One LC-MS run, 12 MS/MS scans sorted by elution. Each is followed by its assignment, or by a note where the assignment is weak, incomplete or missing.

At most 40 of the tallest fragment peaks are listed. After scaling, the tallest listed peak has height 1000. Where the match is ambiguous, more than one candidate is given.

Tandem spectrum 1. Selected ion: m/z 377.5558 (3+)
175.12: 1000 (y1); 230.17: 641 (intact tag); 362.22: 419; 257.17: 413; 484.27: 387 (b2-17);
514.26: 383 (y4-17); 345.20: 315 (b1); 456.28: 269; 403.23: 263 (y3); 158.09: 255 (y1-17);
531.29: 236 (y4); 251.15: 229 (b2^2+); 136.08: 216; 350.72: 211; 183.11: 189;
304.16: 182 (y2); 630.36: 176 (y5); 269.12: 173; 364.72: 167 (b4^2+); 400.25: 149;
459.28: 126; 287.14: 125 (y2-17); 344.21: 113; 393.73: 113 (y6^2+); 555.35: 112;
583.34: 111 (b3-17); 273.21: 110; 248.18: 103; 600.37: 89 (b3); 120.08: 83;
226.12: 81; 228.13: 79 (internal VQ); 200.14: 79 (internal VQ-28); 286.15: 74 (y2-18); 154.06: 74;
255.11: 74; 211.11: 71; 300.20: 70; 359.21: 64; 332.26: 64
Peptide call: [TMT6plex]-DRVQVER (0.99)
Modified residues: a TMT 6/10/11-plex tag on the N-terminus | Mass error: +4.3 ppm | Backbone bonds with an ion: 6 of 6 | Protein match: Peripherin (Prph, P15331) | Residues whose order the peaks leave open: none

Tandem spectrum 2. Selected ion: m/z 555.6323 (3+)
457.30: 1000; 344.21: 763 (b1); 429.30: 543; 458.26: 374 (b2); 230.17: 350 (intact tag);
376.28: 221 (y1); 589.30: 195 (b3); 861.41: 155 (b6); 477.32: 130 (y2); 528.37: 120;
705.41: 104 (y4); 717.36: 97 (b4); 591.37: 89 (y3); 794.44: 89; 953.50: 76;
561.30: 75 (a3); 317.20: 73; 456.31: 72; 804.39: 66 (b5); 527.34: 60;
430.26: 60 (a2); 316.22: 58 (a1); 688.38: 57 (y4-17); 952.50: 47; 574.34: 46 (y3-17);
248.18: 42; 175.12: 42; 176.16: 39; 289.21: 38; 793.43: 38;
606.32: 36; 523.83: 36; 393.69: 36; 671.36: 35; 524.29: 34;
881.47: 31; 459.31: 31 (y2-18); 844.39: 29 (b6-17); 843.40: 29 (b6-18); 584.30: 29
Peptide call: [TMT6plex]-NNMQSGVNNTK[TMT6plex] (0.99)
Modified residues: a TMT 6/10/11-plex tag on the N-terminus and a TMT 6/10/11-plex tag on K11 | Mass error: +2.0 ppm | Backbone bonds with an ion: 10 of 10 | Protein match: NADH dehydrogenase [ubiquinone] iron-sulfur protein 4, mitochondrial (Ndufs4, Q9CXZ1) | Residues whose order the peaks leave open: none

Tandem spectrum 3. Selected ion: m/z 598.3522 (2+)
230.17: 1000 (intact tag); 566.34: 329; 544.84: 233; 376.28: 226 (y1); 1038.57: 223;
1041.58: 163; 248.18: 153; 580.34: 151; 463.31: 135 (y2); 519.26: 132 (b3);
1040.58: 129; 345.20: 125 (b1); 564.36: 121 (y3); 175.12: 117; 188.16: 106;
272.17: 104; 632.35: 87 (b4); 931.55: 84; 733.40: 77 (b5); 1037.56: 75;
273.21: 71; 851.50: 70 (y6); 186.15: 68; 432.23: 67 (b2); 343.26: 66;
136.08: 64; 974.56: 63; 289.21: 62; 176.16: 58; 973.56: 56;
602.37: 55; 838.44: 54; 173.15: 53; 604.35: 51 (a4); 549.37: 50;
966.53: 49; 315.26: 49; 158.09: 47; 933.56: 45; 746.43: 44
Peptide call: [TMT6plex]-DSSITSK[TMT6plex] (0.99)
Modified residues: a TMT 6/10/11-plex tag on the N-terminus and a TMT 6/10/11-plex tag on K7 | Mass error: +3.1 ppm | Backbone bonds with an ion: 6 of 6 | Protein match: Glutamate receptor-interacting protein 1 (Grip1, Q925T6) | Residues whose order the peaks leave open: none

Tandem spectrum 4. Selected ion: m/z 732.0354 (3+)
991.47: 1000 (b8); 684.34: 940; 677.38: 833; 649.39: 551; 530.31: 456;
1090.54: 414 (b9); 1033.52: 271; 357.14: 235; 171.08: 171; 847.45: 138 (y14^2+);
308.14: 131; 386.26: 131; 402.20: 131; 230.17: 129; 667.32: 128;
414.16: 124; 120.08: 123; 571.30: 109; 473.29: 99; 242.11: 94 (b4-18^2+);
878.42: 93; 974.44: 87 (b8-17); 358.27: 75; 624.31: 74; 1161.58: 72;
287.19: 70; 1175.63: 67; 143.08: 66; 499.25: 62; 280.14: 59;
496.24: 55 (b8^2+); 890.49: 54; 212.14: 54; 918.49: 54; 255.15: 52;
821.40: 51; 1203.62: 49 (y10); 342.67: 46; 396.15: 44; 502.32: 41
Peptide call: [Acetyl]-MNGRVDYLVTEEEINLTR (0.60); else none of these (0.40)

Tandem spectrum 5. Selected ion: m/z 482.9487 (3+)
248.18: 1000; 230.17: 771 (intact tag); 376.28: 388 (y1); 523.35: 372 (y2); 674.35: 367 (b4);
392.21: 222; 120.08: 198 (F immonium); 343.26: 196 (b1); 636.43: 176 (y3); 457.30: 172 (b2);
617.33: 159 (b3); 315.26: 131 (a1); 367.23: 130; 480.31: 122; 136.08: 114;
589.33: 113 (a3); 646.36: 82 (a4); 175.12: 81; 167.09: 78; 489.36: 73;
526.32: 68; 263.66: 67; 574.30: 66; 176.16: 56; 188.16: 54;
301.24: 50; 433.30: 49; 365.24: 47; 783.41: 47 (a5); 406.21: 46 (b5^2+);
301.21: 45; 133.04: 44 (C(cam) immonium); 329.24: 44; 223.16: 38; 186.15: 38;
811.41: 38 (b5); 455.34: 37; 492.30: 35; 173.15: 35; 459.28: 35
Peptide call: [TMT6plex]-INC[Carbamidomethyl]GHLFK[TMT6plex] (0.99)
Modified residues: a TMT 6/10/11-plex tag on the N-terminus, carbamidomethylation on C3 and a TMT 6/10/11-plex tag on K8 | Mass error: +1.6 ppm | Backbone bonds with an ion: 7 of 7 | Protein match: Regulator of microtubule dynamics protein 2 (Rmdn2, Q8BSE0) | Residues whose order the peaks leave open: none

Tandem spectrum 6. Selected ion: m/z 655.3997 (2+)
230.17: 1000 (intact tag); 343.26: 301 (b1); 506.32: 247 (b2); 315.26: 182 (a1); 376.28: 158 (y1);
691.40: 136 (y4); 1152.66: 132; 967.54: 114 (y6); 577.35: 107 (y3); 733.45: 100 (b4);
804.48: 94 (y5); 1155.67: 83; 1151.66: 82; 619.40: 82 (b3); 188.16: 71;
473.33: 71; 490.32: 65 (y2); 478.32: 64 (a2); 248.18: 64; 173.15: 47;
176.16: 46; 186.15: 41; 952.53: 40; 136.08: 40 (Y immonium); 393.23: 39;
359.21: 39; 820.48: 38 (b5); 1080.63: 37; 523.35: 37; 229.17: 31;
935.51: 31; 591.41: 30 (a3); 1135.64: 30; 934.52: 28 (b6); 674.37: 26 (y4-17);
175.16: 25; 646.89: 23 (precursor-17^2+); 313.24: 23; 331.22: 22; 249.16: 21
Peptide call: [TMT6plex]-LYLNSNK[TMT6plex] (0.99)
Modified residues: a TMT 6/10/11-plex tag on the N-terminus and a TMT 6/10/11-plex tag on K7 | Mass error: +3.1 ppm | Backbone bonds with an ion: 6 of 6 | Protein match: Protein flightless-1 homolog (Flii, Q9JJ28) | Residues whose order the peaks leave open: none

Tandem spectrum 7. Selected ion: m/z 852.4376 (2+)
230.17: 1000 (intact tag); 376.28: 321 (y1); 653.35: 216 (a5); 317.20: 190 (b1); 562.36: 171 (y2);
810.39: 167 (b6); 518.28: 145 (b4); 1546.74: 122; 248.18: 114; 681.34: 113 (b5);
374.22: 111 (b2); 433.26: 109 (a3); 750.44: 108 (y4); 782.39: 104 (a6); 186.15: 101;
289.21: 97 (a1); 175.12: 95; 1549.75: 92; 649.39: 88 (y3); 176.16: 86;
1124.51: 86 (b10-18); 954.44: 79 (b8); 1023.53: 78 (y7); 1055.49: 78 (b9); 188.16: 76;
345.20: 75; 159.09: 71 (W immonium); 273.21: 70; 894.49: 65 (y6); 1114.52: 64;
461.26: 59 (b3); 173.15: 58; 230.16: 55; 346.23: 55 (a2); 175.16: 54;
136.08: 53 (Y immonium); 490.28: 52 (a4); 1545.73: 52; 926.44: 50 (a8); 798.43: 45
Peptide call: [TMT6plex]-SGSGYEGSTSWK[TMT6plex] (0.99)
Modified residues: a TMT 6/10/11-plex tag on the N-terminus and a TMT 6/10/11-plex tag on K12 | Mass error: +2.3 ppm | Backbone bonds with an ion: 10 of 11 | Protein match: C-type lectin domain family 2 member L (Clec2l, P0C7M9) | Residues whose order the peaks leave open: G7-S8

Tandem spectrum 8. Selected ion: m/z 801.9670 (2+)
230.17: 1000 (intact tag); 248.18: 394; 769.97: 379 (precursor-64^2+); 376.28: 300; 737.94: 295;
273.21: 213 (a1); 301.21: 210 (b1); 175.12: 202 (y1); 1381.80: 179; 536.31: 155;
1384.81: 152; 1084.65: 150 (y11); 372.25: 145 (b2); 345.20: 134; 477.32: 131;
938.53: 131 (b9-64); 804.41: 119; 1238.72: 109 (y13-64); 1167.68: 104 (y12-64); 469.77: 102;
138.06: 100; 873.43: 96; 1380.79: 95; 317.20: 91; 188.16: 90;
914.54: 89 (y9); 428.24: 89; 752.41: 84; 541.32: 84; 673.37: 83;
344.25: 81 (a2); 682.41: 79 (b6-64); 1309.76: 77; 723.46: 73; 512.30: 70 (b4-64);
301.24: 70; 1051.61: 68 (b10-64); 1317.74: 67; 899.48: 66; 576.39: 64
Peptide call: [TMT6plex]-AAM[Oxidation]GLGAQGLILSR (0.90)
Modified residues: a TMT 6/10/11-plex tag on the N-terminus and oxidation on M3 | Mass error: +4.3 ppm | Backbone bonds with an ion: 5 of 13 | Protein match: 2-hydroxyacyl-CoA lyase 2 (Ilvbl, Q8BU33) | Residues whose order the peaks leave open: G4-L5, G6-S13

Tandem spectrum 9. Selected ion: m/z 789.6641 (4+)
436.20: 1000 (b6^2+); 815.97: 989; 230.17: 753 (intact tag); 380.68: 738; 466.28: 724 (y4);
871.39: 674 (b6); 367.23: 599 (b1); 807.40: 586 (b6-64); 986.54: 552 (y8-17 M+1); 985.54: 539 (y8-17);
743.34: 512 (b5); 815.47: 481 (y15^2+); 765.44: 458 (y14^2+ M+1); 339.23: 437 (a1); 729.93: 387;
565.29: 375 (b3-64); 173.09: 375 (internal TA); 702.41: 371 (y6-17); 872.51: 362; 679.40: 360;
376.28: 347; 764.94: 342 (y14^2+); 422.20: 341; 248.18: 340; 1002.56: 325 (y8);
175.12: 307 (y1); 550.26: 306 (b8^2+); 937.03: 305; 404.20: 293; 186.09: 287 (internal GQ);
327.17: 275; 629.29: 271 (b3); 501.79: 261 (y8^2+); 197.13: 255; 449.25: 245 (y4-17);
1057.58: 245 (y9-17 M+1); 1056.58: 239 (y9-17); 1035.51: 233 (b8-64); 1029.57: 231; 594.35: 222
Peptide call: [TMT6plex]-HM[Oxidation]DGGQIDGQEITATAVLAPWPRPPPR (0.90)
Modified residues: a TMT 6/10/11-plex tag on the N-terminus and oxidation on M2 | Mass error: +2.8 ppm | Backbone bonds with an ion: 10 of 26 | Protein match: RNA-binding protein with serine-rich domain 1 (Rnps1, Q99M28) | Residues whose order the peaks leave open: M2-D3, I7-D8, G9-I12, A14-A19, P20-R23

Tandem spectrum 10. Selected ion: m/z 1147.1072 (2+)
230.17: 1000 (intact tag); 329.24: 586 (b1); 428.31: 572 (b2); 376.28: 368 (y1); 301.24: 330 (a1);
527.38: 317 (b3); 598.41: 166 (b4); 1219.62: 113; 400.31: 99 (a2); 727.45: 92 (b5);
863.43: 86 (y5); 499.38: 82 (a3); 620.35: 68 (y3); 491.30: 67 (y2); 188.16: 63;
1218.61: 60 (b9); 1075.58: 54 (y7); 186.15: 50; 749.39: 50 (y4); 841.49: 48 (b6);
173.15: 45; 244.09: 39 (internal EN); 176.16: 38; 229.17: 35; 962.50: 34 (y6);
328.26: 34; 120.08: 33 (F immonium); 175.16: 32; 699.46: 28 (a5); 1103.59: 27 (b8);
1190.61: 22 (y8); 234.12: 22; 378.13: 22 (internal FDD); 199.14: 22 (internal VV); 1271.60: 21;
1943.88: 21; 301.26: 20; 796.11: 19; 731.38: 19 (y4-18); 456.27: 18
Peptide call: [TMT6plex]-VVVAENFDDIVNEEDK[TMT6plex] (0.99)
Modified residues: a TMT 6/10/11-plex tag on the N-terminus and a TMT 6/10/11-plex tag on K16 | Mass error: +4.7 ppm | Backbone bonds with an ion: 14 of 15 | Protein match: Protein disulfide-isomerase A3 (Pdia3, P27773) | Residues whose order the peaks leave open: F7-D8

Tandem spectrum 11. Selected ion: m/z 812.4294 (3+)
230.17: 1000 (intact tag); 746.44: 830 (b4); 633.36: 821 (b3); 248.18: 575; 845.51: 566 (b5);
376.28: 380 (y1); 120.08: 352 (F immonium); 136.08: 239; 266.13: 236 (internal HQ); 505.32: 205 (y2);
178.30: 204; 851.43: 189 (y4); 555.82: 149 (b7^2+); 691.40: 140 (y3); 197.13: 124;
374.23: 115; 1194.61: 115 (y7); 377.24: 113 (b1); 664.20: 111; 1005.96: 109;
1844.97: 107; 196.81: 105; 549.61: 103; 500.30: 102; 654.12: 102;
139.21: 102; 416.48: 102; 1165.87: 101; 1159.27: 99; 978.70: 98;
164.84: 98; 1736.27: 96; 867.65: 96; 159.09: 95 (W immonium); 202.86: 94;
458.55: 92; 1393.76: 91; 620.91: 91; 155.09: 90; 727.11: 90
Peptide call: [TMT6plex]-FQQLVHQMTELC[Carbamidomethyl]WEK[TMT6plex] (0.99)
Modified residues: a TMT 6/10/11-plex tag on the N-terminus, carbamidomethylation on C12 and a TMT 6/10/11-plex tag on K15 | Mass error: +5.0 ppm | Backbone bonds with an ion: 10 of 14 | Protein match: Mitochondrial import inner membrane translocase subunit Tim8 A (Timm8a1, Q9WVA2) | Residues whose order the peaks leave open: H6-Q7, T9-L11

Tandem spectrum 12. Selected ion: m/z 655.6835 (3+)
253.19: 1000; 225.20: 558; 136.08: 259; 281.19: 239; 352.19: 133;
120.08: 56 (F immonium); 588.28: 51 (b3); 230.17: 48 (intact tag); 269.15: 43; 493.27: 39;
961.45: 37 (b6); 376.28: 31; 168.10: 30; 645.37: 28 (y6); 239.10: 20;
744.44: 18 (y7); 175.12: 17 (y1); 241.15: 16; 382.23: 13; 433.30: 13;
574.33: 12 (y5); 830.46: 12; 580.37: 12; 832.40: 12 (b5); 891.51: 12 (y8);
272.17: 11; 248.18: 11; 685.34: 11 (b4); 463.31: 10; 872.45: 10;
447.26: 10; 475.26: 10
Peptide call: [TMT6plex]-QDDPFELFVAATNIR (0.90)
Modified residues: a TMT 6/10/11-plex tag on the N-terminus | Mass error: +4.1 ppm | Backbone bonds with an ion: 9 of 14 | Protein match: RNA cytidine acetyltransferase (Nat10, Q8K224) | Residues whose order the peaks leave open: Q1-D3, A11-I14

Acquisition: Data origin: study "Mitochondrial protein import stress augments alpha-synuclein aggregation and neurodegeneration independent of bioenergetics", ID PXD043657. Sample: Mus musculus. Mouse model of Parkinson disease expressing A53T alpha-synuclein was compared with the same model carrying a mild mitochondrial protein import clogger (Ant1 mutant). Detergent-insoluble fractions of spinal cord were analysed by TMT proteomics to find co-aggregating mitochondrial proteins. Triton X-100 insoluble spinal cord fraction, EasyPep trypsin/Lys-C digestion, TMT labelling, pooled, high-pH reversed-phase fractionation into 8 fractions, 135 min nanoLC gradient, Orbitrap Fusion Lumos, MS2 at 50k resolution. The sample: material: spinal cord, Triton X-100 insoluble fraction; extract: 0.5% Triton X-100 insoluble fraction. Digested with trypsin. Analysis was carried out on Orbitrap Fusion Lumos.